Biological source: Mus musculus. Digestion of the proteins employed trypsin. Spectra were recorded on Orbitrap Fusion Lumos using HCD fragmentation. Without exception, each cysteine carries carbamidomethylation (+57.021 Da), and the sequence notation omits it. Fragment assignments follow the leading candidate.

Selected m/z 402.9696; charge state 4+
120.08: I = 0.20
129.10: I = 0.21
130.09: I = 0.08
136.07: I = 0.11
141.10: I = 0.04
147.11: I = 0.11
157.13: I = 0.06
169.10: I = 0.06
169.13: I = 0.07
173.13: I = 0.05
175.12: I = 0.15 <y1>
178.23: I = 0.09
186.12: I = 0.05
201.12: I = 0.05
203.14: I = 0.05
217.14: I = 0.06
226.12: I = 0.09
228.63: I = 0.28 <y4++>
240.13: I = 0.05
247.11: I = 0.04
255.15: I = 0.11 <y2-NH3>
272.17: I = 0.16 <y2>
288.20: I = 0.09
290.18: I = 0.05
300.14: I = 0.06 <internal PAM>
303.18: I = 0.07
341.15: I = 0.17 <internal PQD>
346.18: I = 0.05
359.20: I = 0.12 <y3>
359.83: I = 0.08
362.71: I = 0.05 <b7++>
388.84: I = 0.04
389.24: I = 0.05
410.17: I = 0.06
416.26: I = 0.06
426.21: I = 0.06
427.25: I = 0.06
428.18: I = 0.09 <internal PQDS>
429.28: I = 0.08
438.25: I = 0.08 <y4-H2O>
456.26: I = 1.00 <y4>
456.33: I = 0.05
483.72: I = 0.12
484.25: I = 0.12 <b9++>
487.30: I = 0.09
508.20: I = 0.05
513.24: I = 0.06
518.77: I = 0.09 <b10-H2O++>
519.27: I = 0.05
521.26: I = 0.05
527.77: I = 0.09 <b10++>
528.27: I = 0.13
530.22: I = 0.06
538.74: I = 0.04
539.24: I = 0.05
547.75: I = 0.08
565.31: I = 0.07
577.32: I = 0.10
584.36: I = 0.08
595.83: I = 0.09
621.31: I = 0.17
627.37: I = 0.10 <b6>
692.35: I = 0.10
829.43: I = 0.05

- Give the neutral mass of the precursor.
  1607.849 Da = 4 × (m/z − 1.00728).

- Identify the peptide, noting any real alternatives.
  KAKPAMPQDSVPSPR, probability 99%

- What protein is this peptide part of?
  ATP-citrate synthase (Acly, Q3V117), residues 469 to 483.

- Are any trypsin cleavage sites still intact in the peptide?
  Missed cleavage count: 1; located after K1.

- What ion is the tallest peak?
  At m/z 456.26: y4, corresponding to the last 4 residues (PSPR), charge 1+.

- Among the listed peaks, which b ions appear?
  b6, b7, b9 and b10.